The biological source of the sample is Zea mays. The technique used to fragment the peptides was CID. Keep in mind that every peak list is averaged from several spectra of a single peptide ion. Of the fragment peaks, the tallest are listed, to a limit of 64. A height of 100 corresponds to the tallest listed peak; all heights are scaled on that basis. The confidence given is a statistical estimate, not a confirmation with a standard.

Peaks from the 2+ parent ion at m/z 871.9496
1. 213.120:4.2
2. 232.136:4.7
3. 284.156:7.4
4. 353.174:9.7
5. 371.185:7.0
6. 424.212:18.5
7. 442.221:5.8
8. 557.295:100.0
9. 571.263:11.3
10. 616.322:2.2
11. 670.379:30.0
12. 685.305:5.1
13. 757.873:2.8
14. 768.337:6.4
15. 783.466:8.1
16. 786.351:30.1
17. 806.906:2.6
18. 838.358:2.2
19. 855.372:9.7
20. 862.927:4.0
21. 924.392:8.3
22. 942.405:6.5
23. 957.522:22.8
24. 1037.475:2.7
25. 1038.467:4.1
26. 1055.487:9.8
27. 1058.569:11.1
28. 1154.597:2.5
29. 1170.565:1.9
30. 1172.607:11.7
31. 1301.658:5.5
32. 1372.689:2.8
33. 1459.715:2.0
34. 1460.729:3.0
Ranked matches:
1. [+42.0106]-AVASAENTSSLLPLDGR (high, 99%)
Modified residues: acetylation on the N-terminus
Elemental formula: C73H123N21O28
Intensity explained: 93%
Residues whose order the peaks leave open: A1-V2, P13-D15, G16-R17
Fragment matches: [(557.295, "y5"), (786.351, "b8"), (670.379, "y6"), (957.522, "y9"), (424.212, "b5-H2O"), (1172.607, "y11"), (571.263, "b6"), (1058.569, "y10"), (1055.487, "b11-H2O"), (353.174, "b4-H2O"), (855.372, "b9-H2O"), (783.466, "y7"), (284.156, "b3"), (371.185, "b4"), (942.405, "b10-H2O"), (768.337, "b8-H2O"), (442.221, "b5"), (1301.658, "y12"), (685.305, "b7"), (232.136, "y2"), (213.120, "b2"), (862.927, "p-H2O²⁺"), (1460.729, "y14 iso1"), (1372.689, "y13"), (806.906, "y16-NH3²⁺"), (1154.597, "y11-H2O"), (1459.715, "y14")]